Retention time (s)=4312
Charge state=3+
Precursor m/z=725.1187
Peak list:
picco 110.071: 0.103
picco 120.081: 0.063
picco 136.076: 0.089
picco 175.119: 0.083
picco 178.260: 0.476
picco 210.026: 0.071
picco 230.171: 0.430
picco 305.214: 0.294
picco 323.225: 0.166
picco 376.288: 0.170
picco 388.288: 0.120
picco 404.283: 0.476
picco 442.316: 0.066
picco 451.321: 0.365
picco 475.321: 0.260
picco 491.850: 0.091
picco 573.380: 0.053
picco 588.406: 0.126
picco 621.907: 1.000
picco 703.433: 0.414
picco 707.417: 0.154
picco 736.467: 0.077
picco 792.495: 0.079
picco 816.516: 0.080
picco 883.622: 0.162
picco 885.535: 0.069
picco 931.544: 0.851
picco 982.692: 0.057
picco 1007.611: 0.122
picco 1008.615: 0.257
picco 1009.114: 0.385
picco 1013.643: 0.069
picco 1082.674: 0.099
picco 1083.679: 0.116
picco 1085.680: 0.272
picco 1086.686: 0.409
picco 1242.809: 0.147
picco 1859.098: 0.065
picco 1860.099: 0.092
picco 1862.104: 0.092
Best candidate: [TMTpro]-VALDLDPYVK[TMTpro]K[TMTpro] (prob. 99%)
PTMs: a TMTpro tag on the N-terminus, a TMTpro tag on K10 and a TMTpro tag on K11; Chemical formula: C83[13C]21H172N16[15N]6O26; Share of listed intensity explained: 57%; Bond coverage: 10 of 10; From protein: SNARE-associated protein Snapin (Snapin, Q9Z266); Protein positions: 74-84; Residues whose order the peaks leave open: none
Identified fragments:
- y5++, 621.907
- b6, 931.544
- b1, 404.283
- b4, 703.433
- y1, 451.321
- cleaved tag, 305.214
- b2, 475.321
- a1, 376.288
- y2, 883.622
- y5, 1242.809
- b3, 588.406
- y3++, 491.850
- imm(Y), 136.076
- b5, 816.516
- int(PYVK[TMTpro]), 792.495
- y10++, 885.535
- y2++, 442.316
- y3, 982.692
- y4++, 573.380

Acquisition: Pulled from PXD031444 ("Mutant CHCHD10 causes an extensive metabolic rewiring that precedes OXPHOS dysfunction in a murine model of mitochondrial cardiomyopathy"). Sample source (organism): Mus musculus. Sample details: material: heart. Digestion of the proteins employed trypsin. Precursors were fragmented using HCD; instrument: Orbitrap Fusion Lumos.